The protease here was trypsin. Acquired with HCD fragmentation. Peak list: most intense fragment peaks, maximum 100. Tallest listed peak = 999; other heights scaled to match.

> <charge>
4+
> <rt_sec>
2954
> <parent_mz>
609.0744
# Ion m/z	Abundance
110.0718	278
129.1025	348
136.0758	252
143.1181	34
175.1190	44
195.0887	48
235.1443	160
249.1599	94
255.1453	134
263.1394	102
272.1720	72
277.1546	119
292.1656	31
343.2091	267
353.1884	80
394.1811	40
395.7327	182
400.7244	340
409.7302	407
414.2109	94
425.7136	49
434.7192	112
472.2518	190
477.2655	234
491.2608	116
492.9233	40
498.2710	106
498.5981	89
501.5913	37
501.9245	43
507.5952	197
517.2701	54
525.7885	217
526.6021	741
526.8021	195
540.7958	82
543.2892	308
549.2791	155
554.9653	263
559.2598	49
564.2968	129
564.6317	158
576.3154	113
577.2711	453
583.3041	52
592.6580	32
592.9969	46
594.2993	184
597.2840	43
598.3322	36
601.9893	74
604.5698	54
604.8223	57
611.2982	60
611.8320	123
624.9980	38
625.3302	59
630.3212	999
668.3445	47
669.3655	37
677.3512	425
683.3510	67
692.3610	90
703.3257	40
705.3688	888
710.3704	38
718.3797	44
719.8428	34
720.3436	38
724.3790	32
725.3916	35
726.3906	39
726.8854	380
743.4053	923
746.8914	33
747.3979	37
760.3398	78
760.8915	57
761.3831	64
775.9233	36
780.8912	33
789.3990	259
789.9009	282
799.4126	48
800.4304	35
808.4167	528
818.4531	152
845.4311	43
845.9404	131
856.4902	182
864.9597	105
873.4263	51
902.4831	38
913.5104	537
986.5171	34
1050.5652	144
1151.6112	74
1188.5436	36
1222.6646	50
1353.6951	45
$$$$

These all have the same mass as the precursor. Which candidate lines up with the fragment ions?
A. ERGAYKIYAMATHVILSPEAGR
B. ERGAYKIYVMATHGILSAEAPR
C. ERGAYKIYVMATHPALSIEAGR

Candidate B: ERGAYKIYVMATHGILSAEAPR. Count of matched b and y ions: 11 for A, 37 for B and 25 for C.

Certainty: 98%
Fragment annotation: 110.0718 [H immonium]; 136.0758 [Y immonium]; 175.1190 [y1]; 195.0887 [HG internal]; 249.1599 [IY-CO internal]; 255.1453 [y2-NH3]; 263.1394 [y5-H2O^2+]; 272.1720 [y2]; 277.1546 [IY internal]; 292.1656 [YK internal]; 343.2091 [y3]; 353.1884 [b6^2+]; 394.1811 [YVM internal]; 400.7244 [b7-H2O^2+]; 409.7302 [b7^2+]; 414.2109 [b4]; 472.2518 [y4]; 491.2608 [b8^2+]; 507.5952 [b13^3+]; 517.2701 [y10-NH3^2+]; 525.7885 [y10^2+]; 526.6021 [b14^3+]; 540.7958 [b9^2+]; 543.2892 [y5]; 549.2791 [a5]; 559.2598 [b5-H2O]; 564.2968 [b15^3+]; 564.6317 [b15^3+ iso1]; 576.3154 [y11^2+]; 577.2711 [b5]; 601.9893 [b16^3+]; 604.5698 [prec-H2O^4+]; 604.8223 [prec-NH3^4+]; 611.8320 [y12^2+]; 630.3212 [y6]; 668.3445 [y13-H2O^2+]; 677.3512 [y13^2+]; 683.3510 [b12-H2O^2+]; 692.3610 [b12^2+]; 705.3688 [b6]; 725.3916 [y7-H2O]; 726.8854 [y14^2+]; 743.4053 [y7]; 760.8915 [b13^2+]; 780.8912 [b14-NH3^2+]; 789.3990 [b14^2+]; 789.9009 [b14^2+ iso1]; 799.4126 [y15-H2O^2+]; 808.4167 [y15^2+]; 818.4531 [b7]; 845.9404 [b15^2+]; 856.4902 [y8]; 864.9597 [y16^2+]; 902.4831 [b16^2+]; 913.5104 [y9]; 1050.5652 [y10]; 1151.6112 [y11]; 1222.6646 [y12]; 1353.6951 [y13]